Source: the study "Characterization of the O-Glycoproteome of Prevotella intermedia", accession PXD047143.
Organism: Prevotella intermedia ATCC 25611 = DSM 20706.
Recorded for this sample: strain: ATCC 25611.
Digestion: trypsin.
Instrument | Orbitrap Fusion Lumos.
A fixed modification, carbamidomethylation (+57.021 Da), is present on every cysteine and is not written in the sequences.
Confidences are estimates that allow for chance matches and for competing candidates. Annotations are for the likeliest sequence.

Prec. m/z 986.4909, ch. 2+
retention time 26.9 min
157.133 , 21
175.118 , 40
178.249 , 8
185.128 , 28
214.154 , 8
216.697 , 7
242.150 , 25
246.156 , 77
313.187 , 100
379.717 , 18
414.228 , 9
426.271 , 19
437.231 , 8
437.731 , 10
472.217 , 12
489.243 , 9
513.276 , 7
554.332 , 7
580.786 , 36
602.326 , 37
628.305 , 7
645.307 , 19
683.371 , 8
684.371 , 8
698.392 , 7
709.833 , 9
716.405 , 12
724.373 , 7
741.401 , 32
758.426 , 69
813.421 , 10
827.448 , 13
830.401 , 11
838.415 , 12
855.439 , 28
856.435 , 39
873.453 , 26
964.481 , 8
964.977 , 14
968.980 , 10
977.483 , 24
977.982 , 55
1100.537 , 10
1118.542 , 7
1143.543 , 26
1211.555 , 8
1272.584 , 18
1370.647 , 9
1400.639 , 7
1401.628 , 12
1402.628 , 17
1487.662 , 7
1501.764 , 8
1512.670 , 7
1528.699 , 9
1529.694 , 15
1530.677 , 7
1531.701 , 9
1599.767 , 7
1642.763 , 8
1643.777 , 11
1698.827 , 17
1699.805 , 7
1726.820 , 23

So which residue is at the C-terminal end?
Arginine, i.e. R.

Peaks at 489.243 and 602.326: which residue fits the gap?
The gap is 113.083, which matches leucine or isoleucine (L/I), residue mass 113.084.

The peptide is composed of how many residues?
Residues: 17.

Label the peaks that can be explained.
157.133,a2
175.118,y1
185.128,b2
214.154,int LQ-CO
242.150,int LQ
246.156,y2
313.187,b3
426.271,b4
472.217,y4-NH3
489.243,y4
513.276,int RINE
554.332,b5
580.786,y10^2
602.326,y5
645.307,y11^2
683.371,b6
709.833,y12^2
741.401,y6-NH3
758.426,y6
830.401,y14^2
855.439,y7-H2O
873.453,y7
977.483,prec-H2O^2
977.982,prec-NH3^2
1143.543,y10-NH3
1272.584,y11-NH3
1370.647,b12
1400.639,y12-H2O
1401.628,y12-NH3
1402.628,y12-NH3+i
1528.699,y13-H2O
1529.694,y13-NH3
1642.763,y14-NH3
1643.777,y14-NH3+i
1698.827,a15
1726.820,b15

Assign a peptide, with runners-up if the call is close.
  ALQIQEEGTEN(deam)RINEAR (99%)

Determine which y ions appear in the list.
y1, y2, y4, y5, y6, y7, y10, y11, y12 and y14.

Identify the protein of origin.
LemA family protein (CTM50_06240, A0A2D3NB85), residues 130 to 146 (not unique: other genes encoding it, 3).

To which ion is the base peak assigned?
Peak at m/z 313.187, assigned b3: the first 3 residues (ALQ), charge 1+.

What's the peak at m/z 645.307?
What appears at m/z 645.307 is y11^2, namely the last 11 residues (EGTENRINEAR), charge 2+.